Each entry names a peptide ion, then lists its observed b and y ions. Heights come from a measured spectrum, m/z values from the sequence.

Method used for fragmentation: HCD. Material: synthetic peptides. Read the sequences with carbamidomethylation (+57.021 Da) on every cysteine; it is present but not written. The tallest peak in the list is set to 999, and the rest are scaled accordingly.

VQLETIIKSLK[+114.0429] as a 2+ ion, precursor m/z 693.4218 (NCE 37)
Mz 228.134 Int 999 = b2
Mz 261.156 Int 430 = y1
Mz 341.218 Int 210 = b3
Mz 374.240 Int 90 = y2
Mz 461.272 Int 160 = y3
Mz 470.261 Int 30 = b4
Mz 589.367 Int 380 = y4
Mz 702.451 Int 330 = y5
Mz 815.535 Int 90 = y6
Mz 916.583 Int 190 = y7
Mz 1045.625 Int 180 = y8
Mz 1158.709 Int 230 = y9

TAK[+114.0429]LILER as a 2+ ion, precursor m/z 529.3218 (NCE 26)
Mz 173.092 Int 200 = b2
Mz 175.119 Int 190 = y1
Mz 304.162 Int 180 = y2
Mz 415.230 Int 599 = b3
Mz 417.246 Int 480 = y3
Mz 443.279 Int 969 = y6²⁺
Mz 478.798 Int 290 = y7²⁺
Mz 528.314 Int 210 = b4
Mz 530.330 Int 609 = y4
Mz 641.398 Int 180 = b5
Mz 643.414 Int 999 = y5
Mz 754.482 Int 70 = b6
Mz 883.525 Int 40 = b7
Mz 885.552 Int 500 = y6
Mz 956.589 Int 40 = y7

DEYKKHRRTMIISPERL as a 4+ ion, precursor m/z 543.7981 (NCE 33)
Mz 132.102 Int 192 = y1
Mz 245.077 Int 269 = b2
Mz 257.653 Int 346 = y4²⁺
Mz 288.203 Int 77 = y2
Mz 301.169 Int 77 = y5²⁺
Mz 417.246 Int 77 = y3
Mz 449.231 Int 77 = b10³⁺
Mz 486.926 Int 154 = b11³⁺
Mz 503.621 Int 77 = y12³⁺
Mz 514.298 Int 730 = y4
Mz 524.621 Int 154 = b12³⁺
Mz 546.319 Int 115 = y13³⁺
Mz 553.631 Int 192 = b13³⁺
Mz 589.017 Int 269 = y14³⁺
Mz 601.330 Int 461 = y5
Mz 643.372 Int 999 = y15³⁺
Mz 686.398 Int 77 = y11²⁺
Mz 714.414 Int 77 = y6
Mz 729.885 Int 269 = b11²⁺
Mz 786.427 Int 77 = b12²⁺

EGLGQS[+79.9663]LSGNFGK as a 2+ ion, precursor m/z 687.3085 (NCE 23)
Mz 147.113 Int 230 = y1
Mz 187.071 Int 230 = b2
Mz 204.134 Int 619 = y2
Mz 300.155 Int 190 = b3
Mz 351.203 Int 320 = y3
Mz 465.246 Int 110 = y4
Mz 485.235 Int 140 = b5
Mz 509.224 Int 110 = y9²⁺
Mz 522.267 Int 559 = y5
Mz 537.734 Int 529 = y10²⁺
Mz 594.276 Int 430 = y11²⁺
Mz 609.299 Int 999 = y6
Mz 622.787 Int 120 = y12²⁺
Mz 722.383 Int 320 = y7
Mz 765.318 Int 80 = b7
Mz 889.382 Int 729 = y8
Mz 1074.462 Int 549 = y10
Mz 1170.483 Int 130 = b11